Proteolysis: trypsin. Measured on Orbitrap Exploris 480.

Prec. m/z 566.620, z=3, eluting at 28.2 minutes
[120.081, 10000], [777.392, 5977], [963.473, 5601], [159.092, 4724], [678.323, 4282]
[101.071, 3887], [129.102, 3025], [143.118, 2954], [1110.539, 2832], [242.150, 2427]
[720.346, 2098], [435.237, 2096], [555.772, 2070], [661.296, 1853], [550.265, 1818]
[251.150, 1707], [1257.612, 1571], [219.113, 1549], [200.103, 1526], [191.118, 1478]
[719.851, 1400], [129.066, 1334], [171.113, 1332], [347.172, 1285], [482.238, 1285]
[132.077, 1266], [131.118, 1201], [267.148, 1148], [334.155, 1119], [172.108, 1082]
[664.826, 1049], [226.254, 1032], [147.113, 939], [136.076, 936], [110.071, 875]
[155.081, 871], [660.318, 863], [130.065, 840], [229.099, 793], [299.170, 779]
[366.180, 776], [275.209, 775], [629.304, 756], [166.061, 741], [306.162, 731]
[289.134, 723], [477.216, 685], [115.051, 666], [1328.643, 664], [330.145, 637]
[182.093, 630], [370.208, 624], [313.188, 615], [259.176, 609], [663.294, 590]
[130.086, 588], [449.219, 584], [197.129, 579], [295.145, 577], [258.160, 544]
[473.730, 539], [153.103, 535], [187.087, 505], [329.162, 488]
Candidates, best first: {"AGLQAFFWVQDC[Carbamidomethyl]KK": "confident, 99%"}
Modified residues: carbamidomethylation on C12; Chemical formula: C79H116N20O20S; Backbone bonds with an ion: 12 of 13; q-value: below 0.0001; Stretches of unproven order: A1-G2
Identified fragments: F immonium 120.081; y6 777.392; y7 963.473; W immonium 159.092; y5 678.323; a2 101.071; y1-H2O 129.102; internal-GL-CO 143.118; y8 1110.539; b3 242.150; y11-NH3^2+ 720.346; y3 435.237; y8^2+ 555.772; y5-NH3 661.296; y4 550.265; y9 1257.612; internal-AF 219.113; internal-QA 200.103; internal-AF-CO 191.118; y11-H2O^2+ 719.851; b2 129.066; internal-GL 171.113; internal-QAF 347.172; y7^2+ 482.238; internal-FF-CO 267.148; internal-FW 334.155; internal-QA-CO 172.108; y10^2+ 664.826; y1 147.113; y5-H2O 660.318; internal-GLQ 299.170; internal-AFF 366.180; y2 275.209; y9^2+ 629.304; internal-FW-CO 306.162; internal-C[Carbamidomethyl]K 289.134; y10 1328.643; b4 370.208; internal-LQA 313.188; y1-NH3 130.086; internal-FF 295.145; y7-NH3^2+ 473.730